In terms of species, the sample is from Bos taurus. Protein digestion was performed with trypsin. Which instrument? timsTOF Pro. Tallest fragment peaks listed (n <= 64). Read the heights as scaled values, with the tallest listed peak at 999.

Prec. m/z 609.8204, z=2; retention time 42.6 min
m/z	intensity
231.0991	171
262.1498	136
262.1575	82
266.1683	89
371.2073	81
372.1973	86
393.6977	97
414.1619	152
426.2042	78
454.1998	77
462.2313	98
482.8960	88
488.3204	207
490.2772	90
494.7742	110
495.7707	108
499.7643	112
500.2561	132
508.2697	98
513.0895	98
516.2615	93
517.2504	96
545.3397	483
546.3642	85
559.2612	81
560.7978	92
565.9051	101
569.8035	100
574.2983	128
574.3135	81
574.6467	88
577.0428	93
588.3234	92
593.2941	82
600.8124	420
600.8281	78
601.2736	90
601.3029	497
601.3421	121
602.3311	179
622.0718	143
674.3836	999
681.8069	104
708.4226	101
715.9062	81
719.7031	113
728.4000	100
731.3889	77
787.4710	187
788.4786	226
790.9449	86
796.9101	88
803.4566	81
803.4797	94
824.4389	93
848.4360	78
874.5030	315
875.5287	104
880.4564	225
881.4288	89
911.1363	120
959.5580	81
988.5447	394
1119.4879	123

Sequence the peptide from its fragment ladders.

A precursor at m/z 609.8204 with charge 2+ means a neutral mass of 1217.626 Da.

From a start of water plus a proton (19.018), the y ions read from the C-terminal end:
y2 262.1498: +243.1320 = a gap that may be D + K, or R + S (this step gives no order)
y4 488.3204: +226.1706 = a mass that would fit L/I + L/I
y5 545.3397: +57.0193 = G
y6 674.3836: +129.0439 = E
y7 787.4710: +113.0874 = L/I
y8 874.5030: +87.0320 = S
y9 988.5447: +114.0417 = N
Step from the last y ion to MH+: 230.09 = a gap that may be E + T (this step gives no order)

From these steps alone: (230.09 Da)NSLEG(226.1706 Da)(243.1320 Da). Any L could be I.

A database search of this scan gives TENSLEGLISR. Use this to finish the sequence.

The gap of 230.09 is TE, calculated 230.090.
The gap of 226.1706 is LI, calculated 226.168.
The gap of 243.1320 is SR, calculated 243.133.
Peptide mass: 1217.625 Da (calculated).

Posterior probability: 99%
Peaks accounted for: 231.0991 (b2); 262.1498 (y2); 414.1619 (b4-H2O); 488.3204 (y4); 494.7742 (y9(2+)); 545.3397 (y5); 600.8124 (precursor-H2O(2+)); 601.3029 (precursor-NH3(2+)); 674.3836 (y6); 787.4710 (y7); 874.5030 (y8); 988.5447 (y9)